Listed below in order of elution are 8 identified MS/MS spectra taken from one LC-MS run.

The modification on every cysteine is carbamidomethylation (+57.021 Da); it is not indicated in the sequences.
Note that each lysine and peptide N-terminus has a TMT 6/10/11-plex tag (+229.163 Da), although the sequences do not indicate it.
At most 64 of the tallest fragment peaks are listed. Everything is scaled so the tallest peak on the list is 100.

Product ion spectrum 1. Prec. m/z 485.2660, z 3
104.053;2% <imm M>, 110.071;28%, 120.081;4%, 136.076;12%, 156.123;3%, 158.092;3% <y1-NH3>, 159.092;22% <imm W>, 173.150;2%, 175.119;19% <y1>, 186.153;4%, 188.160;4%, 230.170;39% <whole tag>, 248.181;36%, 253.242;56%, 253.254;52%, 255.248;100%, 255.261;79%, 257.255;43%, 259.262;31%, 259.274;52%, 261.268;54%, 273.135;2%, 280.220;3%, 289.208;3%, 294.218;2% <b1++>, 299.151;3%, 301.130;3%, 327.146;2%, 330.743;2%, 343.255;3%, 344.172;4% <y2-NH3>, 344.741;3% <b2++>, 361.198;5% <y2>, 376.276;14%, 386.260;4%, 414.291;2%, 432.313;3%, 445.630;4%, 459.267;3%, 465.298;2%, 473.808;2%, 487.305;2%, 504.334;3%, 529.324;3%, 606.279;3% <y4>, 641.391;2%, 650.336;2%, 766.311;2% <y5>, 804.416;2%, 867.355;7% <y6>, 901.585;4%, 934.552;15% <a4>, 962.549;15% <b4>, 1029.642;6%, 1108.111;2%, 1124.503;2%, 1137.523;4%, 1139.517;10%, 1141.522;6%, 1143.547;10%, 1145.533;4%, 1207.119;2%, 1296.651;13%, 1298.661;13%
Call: KTCNMWR
Certainty: 90%
Close rivals: -
Intensity explained: 17%
Bonds covered: 6 of 6

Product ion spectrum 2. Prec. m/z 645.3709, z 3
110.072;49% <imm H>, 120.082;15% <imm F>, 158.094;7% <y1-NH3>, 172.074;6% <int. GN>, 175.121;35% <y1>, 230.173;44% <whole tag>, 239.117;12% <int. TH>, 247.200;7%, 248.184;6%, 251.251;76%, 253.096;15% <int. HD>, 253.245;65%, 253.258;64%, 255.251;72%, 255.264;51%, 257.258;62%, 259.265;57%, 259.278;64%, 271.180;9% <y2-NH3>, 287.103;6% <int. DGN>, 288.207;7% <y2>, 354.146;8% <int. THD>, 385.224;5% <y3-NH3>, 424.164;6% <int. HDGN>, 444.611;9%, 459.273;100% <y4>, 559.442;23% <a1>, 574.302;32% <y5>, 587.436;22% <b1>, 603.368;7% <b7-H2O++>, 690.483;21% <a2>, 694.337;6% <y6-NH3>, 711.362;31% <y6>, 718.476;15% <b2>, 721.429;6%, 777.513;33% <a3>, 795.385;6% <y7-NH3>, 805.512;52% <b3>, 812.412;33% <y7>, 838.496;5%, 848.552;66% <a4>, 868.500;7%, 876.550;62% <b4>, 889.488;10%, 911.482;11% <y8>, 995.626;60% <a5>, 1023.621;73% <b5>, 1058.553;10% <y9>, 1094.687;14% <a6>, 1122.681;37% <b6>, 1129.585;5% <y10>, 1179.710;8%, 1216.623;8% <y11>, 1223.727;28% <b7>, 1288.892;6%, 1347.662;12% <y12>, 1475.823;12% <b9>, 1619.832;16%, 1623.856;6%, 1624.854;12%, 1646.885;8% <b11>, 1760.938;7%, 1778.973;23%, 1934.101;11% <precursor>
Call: KMSAFVTHDGNLR
Certainty: 90%
Close rivals: -
Intensity explained: 62%
Bonds covered: 11 of 12

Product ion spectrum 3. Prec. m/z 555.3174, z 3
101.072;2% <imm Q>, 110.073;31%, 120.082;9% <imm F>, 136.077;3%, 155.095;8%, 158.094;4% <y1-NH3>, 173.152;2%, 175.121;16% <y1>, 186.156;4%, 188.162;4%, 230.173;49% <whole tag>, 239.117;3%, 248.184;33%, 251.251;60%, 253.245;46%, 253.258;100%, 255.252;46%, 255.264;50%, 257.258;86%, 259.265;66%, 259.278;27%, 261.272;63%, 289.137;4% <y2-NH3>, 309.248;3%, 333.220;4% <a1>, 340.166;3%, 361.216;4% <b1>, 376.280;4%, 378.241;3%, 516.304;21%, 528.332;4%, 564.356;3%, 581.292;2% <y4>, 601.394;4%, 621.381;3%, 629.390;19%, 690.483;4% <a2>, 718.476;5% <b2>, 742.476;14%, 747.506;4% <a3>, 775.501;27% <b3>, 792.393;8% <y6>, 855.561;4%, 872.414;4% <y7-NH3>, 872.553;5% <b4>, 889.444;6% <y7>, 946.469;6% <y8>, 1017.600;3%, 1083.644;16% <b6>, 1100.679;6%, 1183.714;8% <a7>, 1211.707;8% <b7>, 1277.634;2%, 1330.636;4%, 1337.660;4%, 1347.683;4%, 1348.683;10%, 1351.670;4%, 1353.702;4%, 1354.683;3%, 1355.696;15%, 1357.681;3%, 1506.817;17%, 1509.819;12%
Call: MKGPPNQFMR
Certainty: 90%
Close rivals: -
Intensity explained: 19%
Bonds covered: 7 of 9
Protein: Pumilio RNA-binding family (MGAL_10B058307, A0A8B6CYQ7)

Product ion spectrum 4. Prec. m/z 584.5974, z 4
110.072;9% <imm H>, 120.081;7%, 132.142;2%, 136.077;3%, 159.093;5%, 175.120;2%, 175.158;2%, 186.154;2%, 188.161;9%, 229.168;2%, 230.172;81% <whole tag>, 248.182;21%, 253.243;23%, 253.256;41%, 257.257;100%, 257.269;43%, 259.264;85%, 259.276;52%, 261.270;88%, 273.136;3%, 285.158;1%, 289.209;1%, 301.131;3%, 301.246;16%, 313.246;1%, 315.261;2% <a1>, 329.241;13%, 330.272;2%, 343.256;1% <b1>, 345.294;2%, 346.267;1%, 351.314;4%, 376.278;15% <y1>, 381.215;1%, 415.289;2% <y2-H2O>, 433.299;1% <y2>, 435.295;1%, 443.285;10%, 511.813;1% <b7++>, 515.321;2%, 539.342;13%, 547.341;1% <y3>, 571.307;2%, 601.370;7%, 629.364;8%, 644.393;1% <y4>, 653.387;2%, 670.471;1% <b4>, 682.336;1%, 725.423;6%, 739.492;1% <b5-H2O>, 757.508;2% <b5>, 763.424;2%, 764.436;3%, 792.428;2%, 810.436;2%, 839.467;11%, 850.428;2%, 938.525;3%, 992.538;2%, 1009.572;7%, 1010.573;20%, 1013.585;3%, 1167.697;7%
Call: LILTSHQQNVQLSPNGK
Certainty: 90%
Close rivals: -
Intensity explained: 15%
Bonds covered: 8 of 16

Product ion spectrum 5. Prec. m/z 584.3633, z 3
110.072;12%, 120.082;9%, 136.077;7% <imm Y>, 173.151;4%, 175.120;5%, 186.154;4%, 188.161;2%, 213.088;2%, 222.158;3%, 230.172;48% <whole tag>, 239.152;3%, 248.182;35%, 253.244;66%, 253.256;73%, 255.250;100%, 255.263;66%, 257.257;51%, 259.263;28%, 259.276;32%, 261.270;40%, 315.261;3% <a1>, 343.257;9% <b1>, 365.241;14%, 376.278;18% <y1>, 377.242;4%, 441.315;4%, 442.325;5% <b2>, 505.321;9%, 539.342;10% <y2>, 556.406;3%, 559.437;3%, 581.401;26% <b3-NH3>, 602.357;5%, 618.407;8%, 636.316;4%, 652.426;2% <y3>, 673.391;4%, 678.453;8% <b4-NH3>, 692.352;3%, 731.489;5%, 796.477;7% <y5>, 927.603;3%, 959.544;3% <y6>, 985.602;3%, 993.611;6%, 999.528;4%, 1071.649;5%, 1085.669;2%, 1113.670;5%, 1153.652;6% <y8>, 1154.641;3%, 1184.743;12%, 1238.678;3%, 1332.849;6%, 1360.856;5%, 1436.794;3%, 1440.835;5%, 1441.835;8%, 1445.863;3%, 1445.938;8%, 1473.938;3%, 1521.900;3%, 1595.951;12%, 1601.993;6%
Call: LVRPPYGSIYK
Certainty: 90%
Close rivals: -
Intensity explained: 18%
Bonds covered: 8 of 10
Protein: Ammonium transporter, Amt family (MGAL_10B089413, A0A8B6HFW2)

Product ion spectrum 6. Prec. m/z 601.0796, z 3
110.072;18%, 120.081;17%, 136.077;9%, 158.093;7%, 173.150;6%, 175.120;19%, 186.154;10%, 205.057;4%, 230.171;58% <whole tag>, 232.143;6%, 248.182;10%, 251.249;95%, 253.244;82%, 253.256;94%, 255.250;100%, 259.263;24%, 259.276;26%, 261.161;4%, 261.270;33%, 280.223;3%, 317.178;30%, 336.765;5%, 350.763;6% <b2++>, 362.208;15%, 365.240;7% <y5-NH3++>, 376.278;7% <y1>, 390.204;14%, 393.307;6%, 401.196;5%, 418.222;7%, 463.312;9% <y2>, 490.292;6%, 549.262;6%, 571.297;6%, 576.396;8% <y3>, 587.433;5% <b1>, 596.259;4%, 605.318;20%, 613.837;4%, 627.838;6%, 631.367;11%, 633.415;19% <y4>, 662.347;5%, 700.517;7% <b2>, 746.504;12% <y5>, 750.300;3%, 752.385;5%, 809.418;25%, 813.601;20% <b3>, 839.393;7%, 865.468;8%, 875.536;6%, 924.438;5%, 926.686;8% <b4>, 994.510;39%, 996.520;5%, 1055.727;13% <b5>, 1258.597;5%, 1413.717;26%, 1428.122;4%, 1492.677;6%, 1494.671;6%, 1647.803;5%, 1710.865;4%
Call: KLLIELGLSK
Certainty: 90%
Close rivals: -
Intensity explained: 17%
Bonds covered: 9 of 9

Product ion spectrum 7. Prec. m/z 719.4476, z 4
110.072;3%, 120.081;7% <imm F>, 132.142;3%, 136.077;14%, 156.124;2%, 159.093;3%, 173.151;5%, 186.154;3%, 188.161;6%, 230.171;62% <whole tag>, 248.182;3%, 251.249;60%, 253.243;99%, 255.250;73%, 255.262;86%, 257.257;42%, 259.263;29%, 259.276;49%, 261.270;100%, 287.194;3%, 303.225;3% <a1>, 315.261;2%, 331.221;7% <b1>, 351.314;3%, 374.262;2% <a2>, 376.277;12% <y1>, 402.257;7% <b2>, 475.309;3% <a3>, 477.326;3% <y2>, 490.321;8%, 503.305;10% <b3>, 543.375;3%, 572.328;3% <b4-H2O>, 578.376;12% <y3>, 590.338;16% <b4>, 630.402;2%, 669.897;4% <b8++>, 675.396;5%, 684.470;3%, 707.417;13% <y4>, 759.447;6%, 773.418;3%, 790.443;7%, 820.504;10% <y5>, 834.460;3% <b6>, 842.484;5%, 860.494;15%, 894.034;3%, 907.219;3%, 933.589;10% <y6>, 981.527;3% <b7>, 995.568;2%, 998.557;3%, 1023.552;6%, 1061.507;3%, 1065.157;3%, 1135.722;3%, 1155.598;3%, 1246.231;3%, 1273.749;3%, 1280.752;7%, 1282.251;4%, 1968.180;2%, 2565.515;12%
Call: TATSPFFKVFKLLETTK
Certainty: 90%
Close rivals: -
Intensity explained: 21%
Bonds covered: 13 of 16

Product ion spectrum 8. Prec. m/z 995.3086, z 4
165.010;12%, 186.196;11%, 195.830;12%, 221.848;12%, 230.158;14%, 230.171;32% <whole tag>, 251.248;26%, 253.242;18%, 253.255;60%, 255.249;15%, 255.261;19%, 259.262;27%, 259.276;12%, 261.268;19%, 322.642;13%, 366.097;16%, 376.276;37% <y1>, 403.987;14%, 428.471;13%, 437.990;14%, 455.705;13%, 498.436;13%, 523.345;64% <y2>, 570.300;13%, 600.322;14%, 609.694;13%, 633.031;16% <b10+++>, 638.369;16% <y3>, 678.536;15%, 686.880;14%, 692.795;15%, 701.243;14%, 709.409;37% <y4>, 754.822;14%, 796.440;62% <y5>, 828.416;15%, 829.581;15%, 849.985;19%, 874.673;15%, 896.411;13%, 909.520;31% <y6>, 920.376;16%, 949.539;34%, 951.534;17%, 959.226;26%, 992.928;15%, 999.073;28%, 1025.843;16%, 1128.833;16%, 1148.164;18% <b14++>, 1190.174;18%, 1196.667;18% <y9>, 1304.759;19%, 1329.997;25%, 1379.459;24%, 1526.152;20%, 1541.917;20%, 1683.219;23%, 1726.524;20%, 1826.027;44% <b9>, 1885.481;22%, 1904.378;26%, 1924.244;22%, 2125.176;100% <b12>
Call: KKQDFTFNEAVEVAITCLSTVLSADFK
Certainty: 90%
Close rivals: -
Intensity explained: 33%
Bonds covered: 11 of 26
Protein: 20S proteasome subunit alpha 1 (MGAL_10B071833, A0A8B6F3A2)

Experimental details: Organism of origin: Mytilus galloprovincialis. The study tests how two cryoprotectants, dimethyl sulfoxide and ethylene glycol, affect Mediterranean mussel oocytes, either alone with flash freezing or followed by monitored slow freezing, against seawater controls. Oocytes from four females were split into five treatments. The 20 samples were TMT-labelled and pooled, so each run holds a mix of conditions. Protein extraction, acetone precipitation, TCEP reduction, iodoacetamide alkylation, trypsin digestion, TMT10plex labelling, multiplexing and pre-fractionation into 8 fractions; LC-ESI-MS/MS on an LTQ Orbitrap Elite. Conditions of this sample: material: oocytes; multiplexed conditions: seawater control, DMSO 1.5 M, ethylene glycol 1.5 M, each cryoprotectant with flash freezing or monitored slow freezing; fraction: 8. The digest was prepared with trypsin. Analysis was carried out on LTQ Orbitrap Elite.